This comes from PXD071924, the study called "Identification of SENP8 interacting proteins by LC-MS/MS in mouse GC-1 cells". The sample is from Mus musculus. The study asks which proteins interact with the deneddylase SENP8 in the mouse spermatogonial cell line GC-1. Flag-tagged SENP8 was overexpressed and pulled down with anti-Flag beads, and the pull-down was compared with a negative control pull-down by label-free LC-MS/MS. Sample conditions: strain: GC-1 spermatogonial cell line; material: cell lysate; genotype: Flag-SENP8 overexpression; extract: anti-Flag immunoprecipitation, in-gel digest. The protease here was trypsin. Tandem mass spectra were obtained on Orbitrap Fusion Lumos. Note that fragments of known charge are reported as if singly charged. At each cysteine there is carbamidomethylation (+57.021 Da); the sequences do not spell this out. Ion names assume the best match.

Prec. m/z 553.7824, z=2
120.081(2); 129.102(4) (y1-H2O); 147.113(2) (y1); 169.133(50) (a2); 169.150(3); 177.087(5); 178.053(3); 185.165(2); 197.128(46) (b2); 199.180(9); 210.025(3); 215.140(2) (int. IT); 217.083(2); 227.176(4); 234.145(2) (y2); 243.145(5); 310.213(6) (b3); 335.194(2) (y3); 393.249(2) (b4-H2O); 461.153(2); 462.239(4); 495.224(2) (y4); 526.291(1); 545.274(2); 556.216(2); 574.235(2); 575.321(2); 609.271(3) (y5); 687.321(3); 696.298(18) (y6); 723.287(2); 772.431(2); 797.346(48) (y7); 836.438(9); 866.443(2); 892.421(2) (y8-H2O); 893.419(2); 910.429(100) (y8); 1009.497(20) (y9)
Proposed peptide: PVITSNCTSK (fairly confident)
Theoretical neutral mass: 1105.5438 Da
Precursor error: +5.9 ppm
Cleavages seen: 9 of 9
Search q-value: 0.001
Protein: CLIP-associating protein 1 (Clasp1, Q80TV8)
Position in protein: 447-456
Taxon: Mus musculus
Precursor neutral mass: 1105.550 Da
Peptide ends: one end was not made by the enzyme
Order not fixed by the main ion series: none